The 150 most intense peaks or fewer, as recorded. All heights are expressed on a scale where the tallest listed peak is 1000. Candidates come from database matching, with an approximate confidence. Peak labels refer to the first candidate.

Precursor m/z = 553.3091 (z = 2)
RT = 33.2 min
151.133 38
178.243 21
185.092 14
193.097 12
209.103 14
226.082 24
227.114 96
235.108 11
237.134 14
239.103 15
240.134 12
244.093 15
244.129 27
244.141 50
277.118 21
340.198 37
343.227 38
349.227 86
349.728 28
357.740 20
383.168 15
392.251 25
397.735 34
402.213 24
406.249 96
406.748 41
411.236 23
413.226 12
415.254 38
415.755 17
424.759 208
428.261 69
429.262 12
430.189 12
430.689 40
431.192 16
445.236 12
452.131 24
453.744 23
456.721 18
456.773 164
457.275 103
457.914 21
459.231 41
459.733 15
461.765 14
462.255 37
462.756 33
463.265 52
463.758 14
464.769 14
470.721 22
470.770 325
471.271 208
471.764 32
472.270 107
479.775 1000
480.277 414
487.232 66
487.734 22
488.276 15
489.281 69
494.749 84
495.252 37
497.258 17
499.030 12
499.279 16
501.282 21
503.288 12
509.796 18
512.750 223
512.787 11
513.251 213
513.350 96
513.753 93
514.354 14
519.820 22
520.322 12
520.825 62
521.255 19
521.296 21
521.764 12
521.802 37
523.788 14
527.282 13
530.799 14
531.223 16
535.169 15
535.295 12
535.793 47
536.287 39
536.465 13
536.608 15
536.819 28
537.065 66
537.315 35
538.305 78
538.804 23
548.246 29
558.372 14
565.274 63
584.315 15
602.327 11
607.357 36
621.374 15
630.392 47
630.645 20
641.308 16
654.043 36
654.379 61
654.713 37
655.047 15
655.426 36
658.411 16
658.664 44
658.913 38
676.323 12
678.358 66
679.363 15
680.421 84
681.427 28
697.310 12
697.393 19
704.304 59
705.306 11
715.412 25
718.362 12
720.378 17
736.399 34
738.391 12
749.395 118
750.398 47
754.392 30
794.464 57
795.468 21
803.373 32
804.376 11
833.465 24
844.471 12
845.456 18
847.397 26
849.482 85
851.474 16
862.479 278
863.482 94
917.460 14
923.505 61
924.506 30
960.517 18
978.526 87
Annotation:
565.27	y_4
678.36	y_5
749.40	y_6
862.48	y_7
509.80	y_8++
244.14	b_2
428.26	b_4
349.23	b_6++
406.25	b_7++
470.77	b_8++
277.12	y_2-H2O
548.25	y_4-NH3
844.47	y_7-H2O
845.46	y_7-NH3
501.28	y_8-NH3++
227.11	b_2-NH3
340.20	b_3-NH3
411.24	b_4-NH3
680.42	b_6-NH3
794.46	b_7-NH3
397.74	b_7-NH3++
923.51	b_8-NH3
461.77	b_8-H2O++
462.26	b_8-NH3++
349.73	b_6++ iso1
406.75	b_7++ iso1
429.26	b_4 iso1
462.76	b_8-NH3++ iso1
471.27	b_8++ iso1
679.36	y_5 iso1
681.43	b_6-NH3 iso1
750.40	y_6 iso1
795.47	b_7-NH3 iso1
863.48	y_7 iso1
924.51	b_8-NH3 iso1
Leading candidate: SRLAIRNEF
Assignment confidence: firm, 99%
PTMs: none
Elemental formula: C48H80N16O14
Calculated monoisotopic mass: 1104.6040 Da
Matched intensity: 30%
Protein match: Armadillo repeat-containing protein 6 (ARMC6, Q6NXE6)
Order taken from the database: none
Probable second peptide in the scan: KEIESRVVF, charge 2, m/z 553.81; its peaks: y_4 520.32, y_5 607.36, y_6 736.40, y_7 849.48, y_8 978.53

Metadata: The sample under study is from Homo sapiens. Experimental condition: material: CD34-enriched hematopoietic progenitor cells from mobilized blood; clinical group: benign (no hematological malignancy); extract: HLA class I peptides (W6/32 immunoaffinity); method: nano-LC-MS/MS, Orbitrap Fusion Lumos, CID, positive. Note that the peptides were measured with no protease digestion. Note that fragmentation was by CID.